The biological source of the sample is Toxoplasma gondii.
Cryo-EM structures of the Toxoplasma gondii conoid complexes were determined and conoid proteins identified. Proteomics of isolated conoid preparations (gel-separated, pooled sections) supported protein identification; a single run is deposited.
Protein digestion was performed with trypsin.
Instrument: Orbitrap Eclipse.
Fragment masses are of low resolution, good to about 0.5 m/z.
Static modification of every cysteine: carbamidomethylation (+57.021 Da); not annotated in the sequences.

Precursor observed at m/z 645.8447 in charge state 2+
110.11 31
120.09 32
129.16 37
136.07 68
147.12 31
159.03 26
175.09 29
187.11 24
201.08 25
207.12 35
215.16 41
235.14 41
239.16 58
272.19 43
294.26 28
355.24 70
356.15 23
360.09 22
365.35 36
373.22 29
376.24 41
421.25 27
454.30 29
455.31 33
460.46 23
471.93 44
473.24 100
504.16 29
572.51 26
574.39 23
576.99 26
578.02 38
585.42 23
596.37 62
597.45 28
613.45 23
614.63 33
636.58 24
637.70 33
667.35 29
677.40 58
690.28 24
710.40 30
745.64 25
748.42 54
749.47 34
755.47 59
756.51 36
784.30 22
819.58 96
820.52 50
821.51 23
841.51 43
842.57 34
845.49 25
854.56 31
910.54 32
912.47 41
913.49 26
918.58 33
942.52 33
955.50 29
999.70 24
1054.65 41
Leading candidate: SALTVAAAM[Oxidation]IGNR
Chance of being right: 99%
Formula: C53H95N17O18S
Error: -1.0 ppm
Bonds covered: 7 of 12
From protein: CLU central domain-containing protein (TGME49_298010, S8FEI7)
Protein positions: 1620-1632
Stretches of unproven order: S1-A2, A8-N12
Ions assigned: b2+ at 159.03 | y1+ at 175.09 | b3+ at 272.19 | b4-H2O+ at 355.24 | b4-H2O+ isotope at 356.15 | b4+ at 373.22 | b5-H2O+ at 454.30 | b7-H2O+ at 596.37 | b7-H2O+ isotope at 597.45 | b8-H2O+ at 667.35 | y6+ at 677.40 | y7+ at 748.42 | y7+ isotope at 749.47 | y8+ at 819.58 | y8+ isotope at 820.52 | y9+ at 918.58